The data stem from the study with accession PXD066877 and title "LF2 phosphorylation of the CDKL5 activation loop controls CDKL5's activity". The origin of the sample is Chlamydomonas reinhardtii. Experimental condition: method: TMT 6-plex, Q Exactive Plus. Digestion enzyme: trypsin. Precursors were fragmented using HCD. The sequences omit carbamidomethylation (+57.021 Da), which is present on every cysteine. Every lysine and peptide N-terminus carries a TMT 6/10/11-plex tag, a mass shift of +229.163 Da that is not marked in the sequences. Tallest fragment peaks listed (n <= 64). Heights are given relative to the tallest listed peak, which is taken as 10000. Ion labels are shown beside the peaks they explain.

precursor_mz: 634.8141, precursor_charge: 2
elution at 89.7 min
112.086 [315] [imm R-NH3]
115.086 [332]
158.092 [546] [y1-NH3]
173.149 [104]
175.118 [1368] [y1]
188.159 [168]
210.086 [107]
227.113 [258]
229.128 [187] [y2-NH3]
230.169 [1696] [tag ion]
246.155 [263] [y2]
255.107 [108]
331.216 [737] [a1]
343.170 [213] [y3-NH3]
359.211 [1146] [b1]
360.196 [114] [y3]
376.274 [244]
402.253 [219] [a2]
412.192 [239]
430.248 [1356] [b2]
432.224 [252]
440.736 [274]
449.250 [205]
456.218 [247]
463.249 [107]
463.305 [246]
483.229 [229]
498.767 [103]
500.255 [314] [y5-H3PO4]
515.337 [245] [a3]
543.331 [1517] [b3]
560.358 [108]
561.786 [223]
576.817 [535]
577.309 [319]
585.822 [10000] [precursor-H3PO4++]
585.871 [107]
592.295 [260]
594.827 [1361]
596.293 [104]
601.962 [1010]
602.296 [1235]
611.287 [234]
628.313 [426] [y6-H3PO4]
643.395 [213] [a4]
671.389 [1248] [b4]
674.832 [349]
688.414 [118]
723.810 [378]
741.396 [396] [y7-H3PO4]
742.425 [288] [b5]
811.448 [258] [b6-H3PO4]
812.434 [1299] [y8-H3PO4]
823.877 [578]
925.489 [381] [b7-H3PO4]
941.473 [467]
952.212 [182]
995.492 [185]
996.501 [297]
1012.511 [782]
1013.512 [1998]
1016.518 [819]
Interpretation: EALQAS[+79.9663]NAR
Match probability: 0.99
Next best: none
Modifications: phosphorylation on S6; Formula: C46[13C]4H87N15[15N]O20P; Error: +0.9 ppm; Matched intensity: 62%; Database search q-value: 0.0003; Organism: Chlamydomonas reinhardtii; Precursor neutral mass: 1267.614 Da